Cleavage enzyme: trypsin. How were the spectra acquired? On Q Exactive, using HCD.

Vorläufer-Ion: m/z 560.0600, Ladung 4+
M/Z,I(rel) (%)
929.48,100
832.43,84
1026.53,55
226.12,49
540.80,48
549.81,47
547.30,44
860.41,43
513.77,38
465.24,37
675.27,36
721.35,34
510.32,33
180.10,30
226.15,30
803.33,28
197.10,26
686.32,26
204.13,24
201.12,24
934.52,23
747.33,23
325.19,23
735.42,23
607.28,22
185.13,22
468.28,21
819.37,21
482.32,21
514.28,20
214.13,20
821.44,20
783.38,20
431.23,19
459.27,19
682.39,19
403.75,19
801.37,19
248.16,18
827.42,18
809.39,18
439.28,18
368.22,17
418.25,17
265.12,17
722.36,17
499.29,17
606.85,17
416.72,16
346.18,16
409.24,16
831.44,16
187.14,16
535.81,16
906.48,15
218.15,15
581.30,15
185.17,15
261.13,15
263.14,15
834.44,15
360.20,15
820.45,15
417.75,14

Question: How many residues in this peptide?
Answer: Length: 20 residues.

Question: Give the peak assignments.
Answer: {"218.15": "y2", "607.28": "y5", "832.43": "y7", "416.72": "y7++", "929.48": "y8", "465.24": "y8++", "1026.53": "y9", "513.77": "y9++", "214.13": "b2", "439.28": "b4", "510.32": "b5", "735.42": "b7", "368.22": "b7++", "417.75": "b8++", "499.29": "b9++", "549.81": "b10++", "201.12": "y2-NH3", "197.10": "b2-NH3", "409.24": "b8-NH3++", "540.80": "b10-H2O++", "482.32": "a5", "226.12": "internal-PQ", "226.15": "internal-PK", "263.14": "internal-VY", "265.12": "internal-YT", "325.19": "internal-PQV", "686.32": "internal-PKEQ(+0.98)MA"}

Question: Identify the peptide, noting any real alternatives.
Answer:
* GRPKAPQVYTIPPPKEQ(+0.98)MAK (confidence 95%)